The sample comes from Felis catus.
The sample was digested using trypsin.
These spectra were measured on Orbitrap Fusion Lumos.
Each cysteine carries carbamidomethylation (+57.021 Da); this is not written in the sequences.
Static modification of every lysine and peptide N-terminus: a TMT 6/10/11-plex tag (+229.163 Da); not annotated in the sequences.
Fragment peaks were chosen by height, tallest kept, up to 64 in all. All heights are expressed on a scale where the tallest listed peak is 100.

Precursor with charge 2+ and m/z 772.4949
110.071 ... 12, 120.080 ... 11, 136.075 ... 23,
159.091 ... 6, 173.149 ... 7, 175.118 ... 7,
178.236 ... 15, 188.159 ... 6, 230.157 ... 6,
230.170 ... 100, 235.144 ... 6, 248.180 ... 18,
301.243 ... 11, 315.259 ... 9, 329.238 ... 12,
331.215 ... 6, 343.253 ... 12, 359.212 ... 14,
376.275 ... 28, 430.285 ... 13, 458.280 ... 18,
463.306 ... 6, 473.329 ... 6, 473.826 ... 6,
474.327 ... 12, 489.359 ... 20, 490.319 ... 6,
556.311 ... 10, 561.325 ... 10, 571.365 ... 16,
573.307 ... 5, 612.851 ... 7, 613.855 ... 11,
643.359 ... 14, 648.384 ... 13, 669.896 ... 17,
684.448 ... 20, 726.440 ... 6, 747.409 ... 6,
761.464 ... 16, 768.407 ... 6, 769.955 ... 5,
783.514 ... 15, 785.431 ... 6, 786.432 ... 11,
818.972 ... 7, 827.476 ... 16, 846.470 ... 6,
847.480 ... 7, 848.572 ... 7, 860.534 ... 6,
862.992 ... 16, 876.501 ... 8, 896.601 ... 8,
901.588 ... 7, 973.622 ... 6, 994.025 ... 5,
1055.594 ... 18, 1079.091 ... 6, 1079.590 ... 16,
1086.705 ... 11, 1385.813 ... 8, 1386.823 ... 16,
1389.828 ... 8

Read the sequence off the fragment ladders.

The precursor's neutral mass is 1542.975 Da, given m/z 772.4949 and charge 2+.

Starting from water plus a proton (19.018), the y series reads from the C-terminus:
y1 376.275: +357.257 = K(+229.16)
y2 490.319: +114.044 = N
y4 648.384: +158.065 = a gap consistent with A + S, or G + T
y5 761.464: +113.080 = L/I
y6 860.534: +99.070 = V
y7 973.622: +113.088 = L/I
y8 1086.705: +113.083 = L/I
Delta mass, final y ion to intact peptide (MH+): 457.28 = a gap consistent with D + L/I, or E + V, after taking off the terminal +229.16

b series (read from the N-terminus; start 1.007, a proton):
b1 359.212: +358.205 = E with the terminal +229.16
b2 458.280: +99.068 = V
b3 571.365: +113.085 = L/I
b4 684.448: +113.083 = L/I
b5 783.514: +99.066 = V
b6 896.601: +113.087 = L/I

Result: EVLLVL<gap 158.065>NK, incomplete where a mass is shown. Each L may be isoleucine.

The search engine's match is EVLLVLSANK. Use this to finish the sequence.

158.065 = SA (calculated 158.069)
The peptide's calculated mass is 1542.975 Da.

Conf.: secure
Identified fragments:
230.17  cleaved tag
331.22  a1+
359.21  b1+
376.28  y1+
430.29  a2+
458.28  b2+
490.32  y2+
571.37  b3+
648.38  y4+
684.45  b4+
761.46  y5+
783.51  b5+
860.53  y6+
896.60  b6+
973.62  y7+
1086.71  y8+